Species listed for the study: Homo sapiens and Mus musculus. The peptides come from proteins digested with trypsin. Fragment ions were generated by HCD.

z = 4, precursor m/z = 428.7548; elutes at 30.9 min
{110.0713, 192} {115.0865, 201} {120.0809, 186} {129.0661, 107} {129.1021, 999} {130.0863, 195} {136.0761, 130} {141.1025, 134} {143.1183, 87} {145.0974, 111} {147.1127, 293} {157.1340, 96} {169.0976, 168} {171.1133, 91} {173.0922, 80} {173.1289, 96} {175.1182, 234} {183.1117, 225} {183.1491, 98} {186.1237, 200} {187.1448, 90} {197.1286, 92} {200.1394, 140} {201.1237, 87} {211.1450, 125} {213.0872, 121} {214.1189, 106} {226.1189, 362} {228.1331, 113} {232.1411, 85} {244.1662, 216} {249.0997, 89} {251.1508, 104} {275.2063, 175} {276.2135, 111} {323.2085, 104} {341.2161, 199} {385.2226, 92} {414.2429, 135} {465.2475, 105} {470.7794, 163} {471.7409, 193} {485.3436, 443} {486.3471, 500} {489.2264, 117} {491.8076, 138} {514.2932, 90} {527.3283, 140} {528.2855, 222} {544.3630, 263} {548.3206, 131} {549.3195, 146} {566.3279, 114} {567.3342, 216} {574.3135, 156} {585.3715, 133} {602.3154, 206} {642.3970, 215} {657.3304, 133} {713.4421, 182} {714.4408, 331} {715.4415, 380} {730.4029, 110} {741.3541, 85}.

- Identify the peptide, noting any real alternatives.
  {"RMNSIKPDLIQLRK": "99%"}

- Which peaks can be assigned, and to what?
  y(1)-18 at 129.1021; y(1)-17 at 130.0863; y(1) at 147.1127; y(3)-17^2 at 200.1394; b(8)^2 at 471.7409; b(4) at 489.2264; y(8)^2 at 491.8076; y(4)-17 at 527.3283; b(9)^2 at 528.2855; y(4) at 544.3630; a(5) at 574.3135; b(5) at 602.3154; b(6) at 730.4029

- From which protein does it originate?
  Phosphatidylinositol 3-kinase regulatory subunit alpha (PIK3R1, P27986, Homo sapiens), residues 562 to 575 (other genes whose proteins hold it: 1).

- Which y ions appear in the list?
  y1, y4 and y8.

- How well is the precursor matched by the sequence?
  The computed m/z is 428.7554; the error is therefore -1.5 ppm.

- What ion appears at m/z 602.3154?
  The signal at m/z 602.3154 is annotated b(5): the first 5 residues (RMNSI), charge 1+.